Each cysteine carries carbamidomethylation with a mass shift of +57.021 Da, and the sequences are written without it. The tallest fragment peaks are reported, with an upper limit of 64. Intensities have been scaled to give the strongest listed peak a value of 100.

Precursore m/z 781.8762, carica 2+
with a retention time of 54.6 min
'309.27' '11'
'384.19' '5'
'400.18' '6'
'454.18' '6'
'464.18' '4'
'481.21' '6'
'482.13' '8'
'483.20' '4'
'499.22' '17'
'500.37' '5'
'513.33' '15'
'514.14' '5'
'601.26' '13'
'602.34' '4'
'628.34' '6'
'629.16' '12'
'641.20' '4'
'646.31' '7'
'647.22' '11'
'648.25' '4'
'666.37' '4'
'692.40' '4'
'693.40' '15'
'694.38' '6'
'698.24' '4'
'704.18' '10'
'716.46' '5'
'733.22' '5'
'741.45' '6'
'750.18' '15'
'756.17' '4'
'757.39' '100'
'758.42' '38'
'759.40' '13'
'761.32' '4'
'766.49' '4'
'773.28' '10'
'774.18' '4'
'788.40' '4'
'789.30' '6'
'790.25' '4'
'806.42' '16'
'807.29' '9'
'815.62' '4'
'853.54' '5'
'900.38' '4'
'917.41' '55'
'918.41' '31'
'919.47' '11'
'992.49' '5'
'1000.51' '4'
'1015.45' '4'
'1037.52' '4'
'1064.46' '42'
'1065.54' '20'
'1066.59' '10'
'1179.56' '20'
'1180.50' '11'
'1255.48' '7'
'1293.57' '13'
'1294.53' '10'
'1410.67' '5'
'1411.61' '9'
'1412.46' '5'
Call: VGINDFCPM[Oxidation]GFGVK[Label:13C(6)]
How sure: 0.55
Not ruled out: VGINDFCP[Oxidation]MGFGVK[Label:13C(6)] - 0.40
Localization is not certain.
From protein: Biglycan (Bgn, P28653)
Residues: 316-329
Observed mass: 1561.738 Da
What each peak is for the first candidate: 309.27 [y3], 384.19 [b4], 481.21 [b5-H2O], 482.13 [b5-NH3], 499.22 [b5], 500.37 [b5 iso1], 513.33 [y5], 514.14 [y5 iso1], 628.34 [b6-H2O], 629.16 [b6-NH3], 646.31 [b6], 647.22 [y11++], 704.18 [y12++], 757.39 [y7], 758.42 [y7 iso1], 788.40 [b7-H2O], 789.30 [b7-NH3], 790.25 [b7-NH3 iso1], 806.42 [b7], 807.29 [b7 iso1], 900.38 [y8-NH3], 917.41 [y8], 918.41 [y8 iso1], 1064.46 [y9], 1065.54 [y9 iso1], 1179.56 [y10], 1180.50 [y10 iso1], 1293.57 [y11], 1410.67 [b13]

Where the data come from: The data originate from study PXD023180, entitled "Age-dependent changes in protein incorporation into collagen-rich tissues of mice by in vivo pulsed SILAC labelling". The sample was prepared from Mus musculus. Experimental condition: treatment: pulsed SILAC heavy lysine diet. Digest: trypsin. Dissociation method: CID. MS2 resolution: low (0.5 m/z tolerance).